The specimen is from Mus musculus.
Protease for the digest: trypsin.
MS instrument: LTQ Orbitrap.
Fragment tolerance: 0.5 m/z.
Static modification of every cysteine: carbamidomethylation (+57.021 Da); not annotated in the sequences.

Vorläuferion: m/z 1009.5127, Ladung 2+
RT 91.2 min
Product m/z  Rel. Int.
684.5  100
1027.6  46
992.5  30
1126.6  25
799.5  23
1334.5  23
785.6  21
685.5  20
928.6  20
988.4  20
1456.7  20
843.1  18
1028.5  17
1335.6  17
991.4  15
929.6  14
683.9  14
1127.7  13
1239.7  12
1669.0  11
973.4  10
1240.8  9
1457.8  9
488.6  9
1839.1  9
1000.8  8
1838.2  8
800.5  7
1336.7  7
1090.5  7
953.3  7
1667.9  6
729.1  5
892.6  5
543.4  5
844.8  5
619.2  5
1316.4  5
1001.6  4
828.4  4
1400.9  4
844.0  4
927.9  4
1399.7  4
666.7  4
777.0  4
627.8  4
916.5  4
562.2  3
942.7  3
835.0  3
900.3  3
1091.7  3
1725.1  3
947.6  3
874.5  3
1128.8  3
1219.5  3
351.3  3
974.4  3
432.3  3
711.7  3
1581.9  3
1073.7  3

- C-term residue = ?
  R = arginine.

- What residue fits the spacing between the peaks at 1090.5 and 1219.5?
  The match is glutamate (E): gap 129.0, residue mass 129.0.

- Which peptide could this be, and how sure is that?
  WFDIGCLVVEDPVHGIR(+6.02) (99%)

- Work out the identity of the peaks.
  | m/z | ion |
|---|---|
| 351.3 | y3 |
| 684.5 | y6 |
| 799.5 | y7 |
| 928.6 | y8 |
| 1027.6 | y9 |
| 1126.6 | y10 |
| 1239.7 | y11 |
| 1399.7 | y12 |
| 1456.7 | y13 |
| 729.1 | y13++ |
| 785.6 | y14++ |
| 843.1 | y15++ |
| 916.5 | y16++ |
| 562.2 | b4 |
| 619.2 | b5 |
| 892.6 | b7 |
| 991.4 | b8 |
| 1090.5 | b9 |
| 1219.5 | b10 |
| 1334.5 | b11 |
| 874.5 | b7-H2O |
| 973.4 | b8-H2O |
| 1000.8 | p-H2O++ |
| 685.5 | y6 isotope |
| 800.5 | y7 isotope |
| 929.6 | y8 isotope |
| 974.4 | b8-H2O isotope |
| 1028.5 | y9 isotope |
| 1127.7 | y10 isotope |
| 1240.8 | y11 isotope |
| 1335.6 | b11 isotope |
| 1400.9 | y12 isotope |
| 1457.8 | y13 isotope |